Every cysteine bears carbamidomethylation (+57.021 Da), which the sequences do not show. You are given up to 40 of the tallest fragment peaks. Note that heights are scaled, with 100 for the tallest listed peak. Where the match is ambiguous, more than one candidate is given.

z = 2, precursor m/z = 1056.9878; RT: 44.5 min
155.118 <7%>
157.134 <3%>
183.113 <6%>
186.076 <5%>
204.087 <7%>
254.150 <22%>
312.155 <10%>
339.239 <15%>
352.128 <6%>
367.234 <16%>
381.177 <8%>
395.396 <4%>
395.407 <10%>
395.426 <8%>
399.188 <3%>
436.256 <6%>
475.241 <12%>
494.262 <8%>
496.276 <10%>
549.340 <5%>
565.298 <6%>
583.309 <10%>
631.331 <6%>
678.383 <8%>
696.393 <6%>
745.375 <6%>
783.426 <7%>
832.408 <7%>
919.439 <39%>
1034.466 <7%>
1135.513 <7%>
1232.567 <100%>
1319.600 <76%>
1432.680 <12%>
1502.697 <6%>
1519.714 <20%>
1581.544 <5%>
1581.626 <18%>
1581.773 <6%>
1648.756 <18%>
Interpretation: ALS[Phospho]IESLSPTDSSNGVNWR
Confidence: 99%
Modified residues: phosphorylation on S3 | Calculated mass: 2111.9525 Da | Explained intensity: 73% | Cleavages seen: 13 of 18 | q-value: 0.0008 | Species: Homo sapiens
Peak labels:
* 157.134 = a2+
* 254.150 = b3-H3PO4+
* 352.128 = b3+
* 367.234 = b4-H3PO4+
* 475.241 = y3+
* 496.276 = b5-H3PO4+
* 583.309 = b6-H3PO4+
* 631.331 = y5+
* 696.393 = b7-H3PO4+
* 745.375 = y6+
* 783.426 = b8-H3PO4+
* 832.408 = y7+
* 919.439 = y8+
* 1034.466 = y9+
* 1135.513 = y10+
* 1232.567 = y11+
* 1319.600 = y12+
* 1432.680 = y13+
* 1502.697 = y14-NH3+
* 1519.714 = y14+
* 1648.756 = y15+

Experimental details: Source organism: Homo sapiens. Experimental condition: strain: U2OS; material: cells; genotype: stable HA-RelA expression; treatment: vehicle (DMSO); dose: 0.1% DMSO; time: 120 min; medium: DMEM with 10% FBS; extract: anti-HA RelA immunoprecipitation, TiO2 phosphopeptide enrichment. The proteins had been digested by trypsin. Peptides were fragmented with HCD and the spectra were recorded on Q Exactive HF.